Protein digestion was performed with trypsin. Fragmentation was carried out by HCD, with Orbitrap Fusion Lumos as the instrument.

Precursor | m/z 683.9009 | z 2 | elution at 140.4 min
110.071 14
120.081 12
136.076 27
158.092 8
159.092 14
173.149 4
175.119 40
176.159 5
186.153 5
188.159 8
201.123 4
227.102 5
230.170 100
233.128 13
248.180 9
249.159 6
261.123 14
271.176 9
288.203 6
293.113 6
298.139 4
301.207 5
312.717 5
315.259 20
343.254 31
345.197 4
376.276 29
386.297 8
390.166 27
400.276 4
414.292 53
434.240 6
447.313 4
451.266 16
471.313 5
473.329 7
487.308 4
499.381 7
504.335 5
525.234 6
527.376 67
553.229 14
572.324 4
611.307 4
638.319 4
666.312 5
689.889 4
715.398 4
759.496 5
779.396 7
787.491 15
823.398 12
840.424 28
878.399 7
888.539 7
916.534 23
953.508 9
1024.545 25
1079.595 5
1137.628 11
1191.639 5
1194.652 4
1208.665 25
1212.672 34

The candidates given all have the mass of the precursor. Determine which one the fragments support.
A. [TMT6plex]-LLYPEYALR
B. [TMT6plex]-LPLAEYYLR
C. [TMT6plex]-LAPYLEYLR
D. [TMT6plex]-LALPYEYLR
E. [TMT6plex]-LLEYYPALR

D fits best. Count the b and y ions that match: 5 for A, 7 for B, 10 for C, 12 for D and 5 for E.

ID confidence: firm
Peak identities: 136.076 = imm. Y; 158.092 = y1-NH3; 175.119 = y1; 230.170 = cleaved tag; 233.128 = internal PY-CO; 261.123 = internal PY; 271.176 = y2-NH3; 288.203 = y2; 293.113 = internal YE; 315.259 = a1; 343.254 = b1; 386.297 = a2; 390.166 = internal PYE; 414.292 = b2; 434.240 = y3-NH3; 451.266 = y3; 499.381 = a3; 527.376 = b3; 553.229 = internal PYEY; 666.312 = internal PYEYL; 759.496 = a5; 787.491 = b5; 823.398 = y6-NH3; 840.424 = y6; 888.539 = a6; 916.534 = b6; 953.508 = y7; 1024.545 = y8; 1079.595 = b7